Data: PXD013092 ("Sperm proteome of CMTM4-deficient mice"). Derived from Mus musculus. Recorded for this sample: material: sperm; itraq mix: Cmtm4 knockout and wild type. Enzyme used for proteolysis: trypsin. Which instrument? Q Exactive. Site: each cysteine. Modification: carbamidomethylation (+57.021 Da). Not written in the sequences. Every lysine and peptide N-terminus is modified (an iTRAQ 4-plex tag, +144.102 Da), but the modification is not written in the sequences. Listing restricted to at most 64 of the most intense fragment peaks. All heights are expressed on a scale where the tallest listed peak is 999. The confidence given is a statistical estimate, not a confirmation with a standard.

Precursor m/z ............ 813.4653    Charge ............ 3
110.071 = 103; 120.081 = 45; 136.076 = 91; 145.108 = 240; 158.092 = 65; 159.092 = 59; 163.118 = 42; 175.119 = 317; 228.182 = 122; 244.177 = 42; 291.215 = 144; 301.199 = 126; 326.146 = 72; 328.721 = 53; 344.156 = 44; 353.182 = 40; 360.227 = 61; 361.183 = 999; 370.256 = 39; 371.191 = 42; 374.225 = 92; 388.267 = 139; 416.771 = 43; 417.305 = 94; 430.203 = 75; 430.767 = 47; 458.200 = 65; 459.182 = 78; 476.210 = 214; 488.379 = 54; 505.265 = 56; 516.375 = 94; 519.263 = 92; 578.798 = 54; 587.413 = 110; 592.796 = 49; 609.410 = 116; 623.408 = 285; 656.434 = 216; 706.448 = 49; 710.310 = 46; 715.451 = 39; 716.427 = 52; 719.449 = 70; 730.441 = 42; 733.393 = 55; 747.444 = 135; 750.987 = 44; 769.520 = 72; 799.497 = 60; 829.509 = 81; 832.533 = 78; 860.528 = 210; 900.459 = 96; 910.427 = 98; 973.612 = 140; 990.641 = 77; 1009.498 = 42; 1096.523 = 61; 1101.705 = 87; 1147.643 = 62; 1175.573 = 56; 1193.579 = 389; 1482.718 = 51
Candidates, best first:
* KVACLIKPSVSISFN(+0.98)GER | 99%
Mods: deamidation on N15 | Precursor error: +0.5 ppm | Matched intensity: 64% | Cleavages seen: 14 of 17 | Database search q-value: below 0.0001 | Order not shown by the fragments: S11-I12, S13-F14, G16-E17
Matched peaks: Imm-F (120.081) | whole tag (145.108) | y1-NH3 (158.092) | y1 (175.119) | y3-NH3 (344.156) | y3 (361.183) | internal-KP (370.256) | internal-PSVS (371.191) | b4++ (374.225) | b1 (417.305) | b5++ (430.767) | y4-H2O (458.200) | y4-NH3 (459.182) | y4 (476.210) | a2 (488.379) | b2 (516.375) | b3 (587.413) | b7++ (623.408) | b9-H2O++ (706.448) | y6 (710.310) | b9++ (715.451) | a4 (719.449) | y12++ (733.393) | b4 (747.444) | b11-H2O++ (799.497) | a5 (832.533) | b5 (860.528) | y8 (910.427) | b6 (973.612) | y9 (1009.498) | y10 (1096.523) | y11-H2O (1175.573) | y11 (1193.579)